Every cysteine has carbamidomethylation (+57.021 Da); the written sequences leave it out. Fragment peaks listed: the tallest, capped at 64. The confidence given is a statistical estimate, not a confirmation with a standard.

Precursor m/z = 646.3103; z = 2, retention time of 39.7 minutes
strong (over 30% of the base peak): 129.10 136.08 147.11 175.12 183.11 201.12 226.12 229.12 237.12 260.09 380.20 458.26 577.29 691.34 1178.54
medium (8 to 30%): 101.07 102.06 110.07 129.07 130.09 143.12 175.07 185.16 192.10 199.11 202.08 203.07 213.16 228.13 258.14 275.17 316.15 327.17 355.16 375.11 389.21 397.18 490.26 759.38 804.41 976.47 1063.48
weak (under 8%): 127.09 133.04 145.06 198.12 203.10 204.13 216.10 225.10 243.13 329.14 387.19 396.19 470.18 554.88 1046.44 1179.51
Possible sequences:
1) IDSGDLNSTNQK: very strong, 99%
Chemical formula: C51H86N16O23; Intensity explained: 57%; Bonds covered: 10 of 11; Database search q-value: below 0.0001; Species: Danio rerio; Measured neutral mass: 1290.606 Da
Peak annotations:
229.12: b2
201.12: a2
129.10: y1-18
147.11: y1
691.34: y6
1178.54: y11
577.29: y5
260.09: internal-DSG
490.26: y4
101.07: Q immonium
804.41: y7
1063.48: y10
175.07: internal-DS-28
228.13: internal-LN
130.09: y1-17
316.15: b3
389.21: y3
202.08: internal-NS
375.11: internal-DSGD
976.47: y9
258.14: y2-17
203.07: internal-DS
275.17: y2
355.16: b4-18
470.18: b5-18
145.06: internal-SG
216.10: internal-TN

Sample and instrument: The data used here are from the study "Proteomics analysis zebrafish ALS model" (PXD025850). Taxonomy: Danio rerio. Recorded for this sample: material: whole larvae; time: 6 days post fertilization. The digestion used trypsin. Measured on Q Exactive.